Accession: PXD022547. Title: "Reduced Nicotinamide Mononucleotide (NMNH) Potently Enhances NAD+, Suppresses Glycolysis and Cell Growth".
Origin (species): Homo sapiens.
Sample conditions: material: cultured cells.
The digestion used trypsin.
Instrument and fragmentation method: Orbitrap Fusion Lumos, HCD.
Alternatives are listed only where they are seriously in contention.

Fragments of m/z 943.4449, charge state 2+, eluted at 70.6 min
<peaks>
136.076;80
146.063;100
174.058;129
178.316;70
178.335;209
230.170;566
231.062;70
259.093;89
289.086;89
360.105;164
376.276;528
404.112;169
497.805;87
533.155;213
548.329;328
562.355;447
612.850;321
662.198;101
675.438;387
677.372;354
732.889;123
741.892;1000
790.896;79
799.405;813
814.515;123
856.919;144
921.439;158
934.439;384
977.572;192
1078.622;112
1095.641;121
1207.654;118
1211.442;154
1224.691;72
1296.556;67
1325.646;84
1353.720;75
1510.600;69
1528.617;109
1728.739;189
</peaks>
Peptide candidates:
1) [+42.0106]-MDDEEETYRLWK[+229.1629] (99%)
Mods: acetylation on the N-terminus and a TMT 6/10/11-plex tag on K12; Chemical formula: C80[13C]4H125N18[15N]O28S; Precursor mass error: -0.8 ppm; Share of listed intensity explained: 86%; Measured neutral mass: 1884.875 Da
What each peak is:
741.892 y9²⁺
799.405 y10²⁺
230.170 cleaved tag
376.276 y1
562.355 y2
675.438 y3
934.439 prec-H2O²⁺
677.372 y8²⁺
548.329 y6²⁺
612.850 y7²⁺
533.155 b4
977.572 y5-NH3
404.112 b3
360.105 int(DDE)
1211.442 b9
856.919 y11²⁺
174.058 b1
814.515 y4-NH3
732.889 y9-H2O²⁺
1095.641 y6
1078.622 y6-NH3
662.198 b5
146.063 a1
259.093 int(EE)
289.086 b2
136.076 imm. Y
790.896 y10-NH3²⁺
1224.691 y7
231.062 int(DD)